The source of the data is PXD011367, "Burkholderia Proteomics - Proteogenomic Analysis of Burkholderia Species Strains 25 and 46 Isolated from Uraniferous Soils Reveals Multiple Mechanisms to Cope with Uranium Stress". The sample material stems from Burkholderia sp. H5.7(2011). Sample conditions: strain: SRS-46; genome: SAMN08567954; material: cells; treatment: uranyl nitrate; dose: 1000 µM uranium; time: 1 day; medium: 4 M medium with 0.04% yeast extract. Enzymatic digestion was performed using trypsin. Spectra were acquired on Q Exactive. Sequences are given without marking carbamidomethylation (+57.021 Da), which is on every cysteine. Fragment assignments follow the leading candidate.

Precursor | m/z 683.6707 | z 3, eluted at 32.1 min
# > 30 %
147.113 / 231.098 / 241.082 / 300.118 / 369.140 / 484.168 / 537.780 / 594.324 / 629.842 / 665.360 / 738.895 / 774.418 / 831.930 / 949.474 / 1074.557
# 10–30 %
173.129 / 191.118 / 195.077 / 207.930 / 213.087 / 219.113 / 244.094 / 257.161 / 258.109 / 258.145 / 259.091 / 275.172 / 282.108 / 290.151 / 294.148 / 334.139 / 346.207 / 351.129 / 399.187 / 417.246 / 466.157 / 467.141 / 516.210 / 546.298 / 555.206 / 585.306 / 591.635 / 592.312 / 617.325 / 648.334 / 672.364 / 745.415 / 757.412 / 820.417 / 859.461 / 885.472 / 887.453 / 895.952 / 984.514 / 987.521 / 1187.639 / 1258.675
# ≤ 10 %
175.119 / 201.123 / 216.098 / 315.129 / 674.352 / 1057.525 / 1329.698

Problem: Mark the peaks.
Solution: 147.113 = y1 +K | 275.172 = y2 +Q | 346.207 = y3 +A | 417.246 = y4 +A | 617.325 = y6 +AE | 745.415 = y7 +K | 859.461 = y8 +N | 987.521 = y9 +Q | 1074.557 = y10 +S | 537.780 = y10^2 | 1187.639 = y11 +L | 594.324 = y11^2 | 1258.675 = y12 +A | 629.842 = y12^2 | 1329.698 = y13 +A | 665.360 = y13^2 | 738.895 = y14^2 +F | 774.418 = y15^2 +A | 831.930 = y16^2 +D | 895.952 = y17^2 +Q | 259.091 = b2 +EE | 257.161 = y2-H2O | 258.145 = y2-NH3 | 1057.525 = y10-NH3 | 241.082 = b2-H2O | 369.140 = b3-H2O | 484.168 = b4-H2O | 555.206 = b5-H2O | 231.098 = a2 | 173.129 = int(LS-CO) | 191.118 = int(AF-CO) | 201.123 = int(LS) | 216.098 = int(SQ) | 219.113 = int(AF) | 244.094 = int(QD) | 258.109 = int(EQ) | 290.151 = int(AFA) | 315.129 = int(QDA) | 334.139 = int(DAF)

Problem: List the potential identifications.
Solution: EEQDAFAALSQNKAEAAQK
Certainty: 0.99

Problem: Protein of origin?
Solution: Acetyl-CoA C-acetyltransferase (DPR02_04500, A0AAQ0JLY2, Burkholderia cepacia), residues 173 to 191 (shared; other genes: 12).